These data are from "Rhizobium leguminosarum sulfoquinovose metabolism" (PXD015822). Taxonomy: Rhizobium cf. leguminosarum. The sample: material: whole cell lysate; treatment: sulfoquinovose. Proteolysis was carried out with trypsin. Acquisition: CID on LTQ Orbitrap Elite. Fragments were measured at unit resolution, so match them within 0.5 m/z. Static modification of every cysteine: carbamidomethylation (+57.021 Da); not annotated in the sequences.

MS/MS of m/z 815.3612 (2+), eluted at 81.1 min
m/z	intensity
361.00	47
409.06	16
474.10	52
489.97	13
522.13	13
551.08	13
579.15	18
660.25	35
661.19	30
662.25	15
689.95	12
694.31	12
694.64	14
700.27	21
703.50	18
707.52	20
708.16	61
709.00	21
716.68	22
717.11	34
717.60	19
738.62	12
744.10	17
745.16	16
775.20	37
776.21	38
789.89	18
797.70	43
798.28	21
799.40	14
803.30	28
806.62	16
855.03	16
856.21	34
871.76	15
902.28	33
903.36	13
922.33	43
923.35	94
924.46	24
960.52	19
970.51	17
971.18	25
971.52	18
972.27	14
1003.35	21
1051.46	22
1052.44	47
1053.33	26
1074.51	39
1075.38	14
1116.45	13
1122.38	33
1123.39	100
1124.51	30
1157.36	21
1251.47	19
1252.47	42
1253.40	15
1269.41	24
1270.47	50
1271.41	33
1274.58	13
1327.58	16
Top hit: GSAYEAEFDWLGER [firm]
Mods: none
Error: -1.7 ppm
Explained intensity: 25%
Cleavages seen: 8 of 13
Measured neutral mass: 1628.708 Da
Residues the ladder does not order: G1-Y4, G12-R14
Peak labels: y4 474.10, y5 660.25, y6 775.20, y7 922.33, y8 1051.46, y9 1122.38, y10 1251.47, b6 579.15, b7 708.16, b11 1269.41, a6 551.08, y3 or b4-18 361.00, b7 M+1 709.00